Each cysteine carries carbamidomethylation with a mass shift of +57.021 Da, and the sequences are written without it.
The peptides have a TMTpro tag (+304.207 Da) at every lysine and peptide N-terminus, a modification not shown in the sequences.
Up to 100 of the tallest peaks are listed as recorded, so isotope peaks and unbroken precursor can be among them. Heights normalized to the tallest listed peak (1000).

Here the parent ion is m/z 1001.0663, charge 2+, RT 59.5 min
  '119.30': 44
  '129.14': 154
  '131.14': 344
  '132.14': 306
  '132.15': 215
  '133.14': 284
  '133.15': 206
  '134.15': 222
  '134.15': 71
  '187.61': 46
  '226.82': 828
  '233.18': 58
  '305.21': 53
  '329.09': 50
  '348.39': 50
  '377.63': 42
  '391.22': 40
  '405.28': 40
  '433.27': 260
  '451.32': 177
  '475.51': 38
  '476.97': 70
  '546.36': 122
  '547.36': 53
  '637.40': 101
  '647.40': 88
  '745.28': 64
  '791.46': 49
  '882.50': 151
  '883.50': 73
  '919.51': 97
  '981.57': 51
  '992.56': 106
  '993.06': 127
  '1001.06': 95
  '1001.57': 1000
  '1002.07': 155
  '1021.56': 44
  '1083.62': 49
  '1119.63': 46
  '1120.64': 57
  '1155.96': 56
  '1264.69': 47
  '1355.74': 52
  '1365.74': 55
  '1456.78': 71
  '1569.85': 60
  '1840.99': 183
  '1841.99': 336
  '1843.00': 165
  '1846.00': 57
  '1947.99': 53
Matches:
- QITGSQTVSGTWK (0.99)
Formula: C76[13C]14H147N19[15N]4O27
Monoisotopic mass: 2000.1188 Da
Precursor mass error: -0.4 ppm
Matched intensity: 46%
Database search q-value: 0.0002
Ions assigned:
- tag reporter, 129.14
- tag reporter, 131.14
- tag reporter, 132.14
- tag reporter, 132.15
- tag reporter, 133.14
- tag reporter, 133.15
- tag reporter, 134.15
- tag reporter, 134.15
- tag ion, 305.21
- a1, 405.28
- b1, 433.27
- y1, 451.32
- b2, 546.36
- b2 isotope, 547.36
- y2, 637.40
- b3, 647.40
- b5, 791.46
- y5, 882.50
- y5 isotope, 883.50
- b6, 919.51
- y6, 981.57
- parent++, 1001.06
- b8, 1119.63
- b8 isotope, 1120.64

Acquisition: Digest: trypsin. Recorded on Orbitrap Fusion Lumos.